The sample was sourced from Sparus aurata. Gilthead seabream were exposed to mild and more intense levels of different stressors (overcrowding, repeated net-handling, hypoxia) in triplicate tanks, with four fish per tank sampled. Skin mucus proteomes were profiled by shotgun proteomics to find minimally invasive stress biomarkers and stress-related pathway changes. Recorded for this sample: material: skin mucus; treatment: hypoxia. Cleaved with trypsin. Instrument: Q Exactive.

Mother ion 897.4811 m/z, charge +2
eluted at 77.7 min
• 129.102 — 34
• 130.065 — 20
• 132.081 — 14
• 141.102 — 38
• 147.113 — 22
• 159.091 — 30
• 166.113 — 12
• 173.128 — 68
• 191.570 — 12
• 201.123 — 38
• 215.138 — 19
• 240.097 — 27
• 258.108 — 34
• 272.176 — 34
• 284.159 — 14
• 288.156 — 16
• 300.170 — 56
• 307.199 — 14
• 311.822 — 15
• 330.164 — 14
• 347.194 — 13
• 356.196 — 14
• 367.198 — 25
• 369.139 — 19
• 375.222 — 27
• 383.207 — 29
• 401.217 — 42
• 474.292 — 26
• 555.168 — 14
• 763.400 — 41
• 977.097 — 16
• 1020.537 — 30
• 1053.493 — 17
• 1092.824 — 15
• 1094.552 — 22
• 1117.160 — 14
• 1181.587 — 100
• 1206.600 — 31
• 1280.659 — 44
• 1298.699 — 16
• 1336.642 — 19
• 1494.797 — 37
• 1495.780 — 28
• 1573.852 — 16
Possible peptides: {"LWTLVSEQTRVNYGK": "99%"}
Mass error: +0.3 ppm; Share of listed intensity explained: 40%; Backbone bonds with an ion: 7 of 14; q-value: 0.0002; Residues the ladder does not order: L1-W2, E7-N12, Y13-G14
Peaks accounted for: 129.10 y1-H2O | 147.11 y1 | 159.09 W immonium | 272.18 a2 | 300.17 b2 | 367.20 y3 | 383.21 b3-H2O | 401.22 b3 | 1094.55 y9 | 1181.59 y10 | 1280.66 y11 | 1494.80 y13
Further peaks fit a co-eluting peptide: SIEQEGEGTVSAMVVEK (2+), giving 201.12 b2 | 330.16 b3 | 375.22 y3 | 474.29 y4 | 763.40 y7 | 1020.54 y10 | 1206.60 y12